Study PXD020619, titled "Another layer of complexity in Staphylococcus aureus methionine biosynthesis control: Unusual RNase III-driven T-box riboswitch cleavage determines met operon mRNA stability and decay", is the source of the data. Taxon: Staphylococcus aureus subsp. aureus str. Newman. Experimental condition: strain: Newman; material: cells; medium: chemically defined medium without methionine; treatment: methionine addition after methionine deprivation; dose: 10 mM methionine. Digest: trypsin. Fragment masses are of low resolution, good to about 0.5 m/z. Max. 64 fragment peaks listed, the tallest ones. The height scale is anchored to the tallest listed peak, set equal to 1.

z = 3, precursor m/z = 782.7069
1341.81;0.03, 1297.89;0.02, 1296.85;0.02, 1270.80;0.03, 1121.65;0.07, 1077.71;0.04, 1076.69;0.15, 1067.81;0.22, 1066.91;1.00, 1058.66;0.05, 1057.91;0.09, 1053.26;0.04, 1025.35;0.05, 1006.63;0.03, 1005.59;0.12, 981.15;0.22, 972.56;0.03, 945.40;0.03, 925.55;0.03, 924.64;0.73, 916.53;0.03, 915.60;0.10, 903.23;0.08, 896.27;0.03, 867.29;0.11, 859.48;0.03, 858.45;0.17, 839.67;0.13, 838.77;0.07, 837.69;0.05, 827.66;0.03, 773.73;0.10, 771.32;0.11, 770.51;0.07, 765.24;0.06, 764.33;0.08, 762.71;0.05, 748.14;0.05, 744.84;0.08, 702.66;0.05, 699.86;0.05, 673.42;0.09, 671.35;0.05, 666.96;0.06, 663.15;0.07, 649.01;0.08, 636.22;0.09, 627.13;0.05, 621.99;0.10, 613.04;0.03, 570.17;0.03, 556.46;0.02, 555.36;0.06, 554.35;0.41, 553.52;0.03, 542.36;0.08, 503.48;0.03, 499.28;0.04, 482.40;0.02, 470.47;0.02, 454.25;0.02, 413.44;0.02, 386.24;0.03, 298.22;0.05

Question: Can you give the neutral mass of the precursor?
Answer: The value is 2345.099 Da, the product of (m/z − 1.00728) and 3.

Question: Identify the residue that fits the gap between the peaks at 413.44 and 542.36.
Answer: Difference 128.92, in line with glutamate (E) (residue mass 129.04).

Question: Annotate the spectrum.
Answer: 298.22 y2; 413.44 y3; 542.36 y4; 673.42 y5; 858.45 y7; 1005.59 y8; 503.48 y8++; 1076.69 y9; 867.29 y15++; 924.64 y16++; 981.15 y17++; 1066.91 y19++; 386.24 b4; 499.28 b5; 671.35 b7; 770.51 b8; 1270.80 b12; 636.22 b12++; 1341.81 b13; 837.69 b16++; 903.23 b17++; 482.40 b5-NH3; 771.32 b15-H2O++; 915.60 b9-H2O or y16-H2O++; 1057.91 y19-H2O++ or y19-NH3++; 859.48 y7 13C; 1006.63 y8 13C; 1077.71 y9 13C

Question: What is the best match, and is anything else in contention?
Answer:
  DVGNIDGVYHSIAFANMEDLR[+10.0083] [secure, 99%]